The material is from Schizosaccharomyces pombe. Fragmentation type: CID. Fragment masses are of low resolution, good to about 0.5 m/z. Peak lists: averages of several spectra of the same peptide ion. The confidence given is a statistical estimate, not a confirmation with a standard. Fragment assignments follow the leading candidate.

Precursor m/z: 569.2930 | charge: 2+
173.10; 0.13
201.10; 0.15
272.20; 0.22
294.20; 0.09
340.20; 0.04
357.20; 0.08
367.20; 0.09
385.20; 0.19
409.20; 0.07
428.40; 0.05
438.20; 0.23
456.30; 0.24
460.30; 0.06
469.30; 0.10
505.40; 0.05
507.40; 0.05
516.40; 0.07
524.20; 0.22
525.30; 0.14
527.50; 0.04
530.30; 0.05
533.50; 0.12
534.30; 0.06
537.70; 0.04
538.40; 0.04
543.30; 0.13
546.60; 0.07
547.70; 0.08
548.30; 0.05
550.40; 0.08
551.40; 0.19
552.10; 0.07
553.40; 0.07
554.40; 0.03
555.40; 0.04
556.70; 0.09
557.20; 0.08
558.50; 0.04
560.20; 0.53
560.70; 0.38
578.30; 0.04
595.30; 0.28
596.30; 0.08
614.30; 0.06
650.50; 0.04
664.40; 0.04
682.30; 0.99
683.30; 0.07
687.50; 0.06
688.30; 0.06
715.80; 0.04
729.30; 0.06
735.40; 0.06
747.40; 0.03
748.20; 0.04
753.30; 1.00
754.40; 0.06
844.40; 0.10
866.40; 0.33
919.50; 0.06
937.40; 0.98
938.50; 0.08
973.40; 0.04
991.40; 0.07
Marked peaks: 173.10 a2, 201.10 b2, 272.20 b3, 294.20 y2, 357.20 a4, 367.20 b4-H2O, 385.20 b4, 409.20 y3, 438.20 b5-H2O, 456.30 b5, 469.30 y9 2+, 524.20 y4, 543.30 b6, 560.20 p-H2O 2+, 578.30 y5-NH3, 595.30 y5, 614.30 b7, 682.30 y6, 683.30 y6 13C, 729.30 b8, 735.40 y7-H2O, 753.30 y7, 754.40 y7 13C, 844.40 b9, 866.40 y8, 919.50 y9-H2O, 937.40 y9, 938.50 y9 13C, 973.40 b10-H2O, 991.40 b10
Best match: SIALASADDFK, probability 99%
Mods: none
Chemical formula: C50H80N12O18
Calculated mass: 1136.5714 Da
Intensity explained: 73%
Protein: Protein disulfide-isomerase C17H9.14c (SPAC17H9.14c, O13811)
Residues: 335-345
Residues whose order the peaks leave open: S1-I2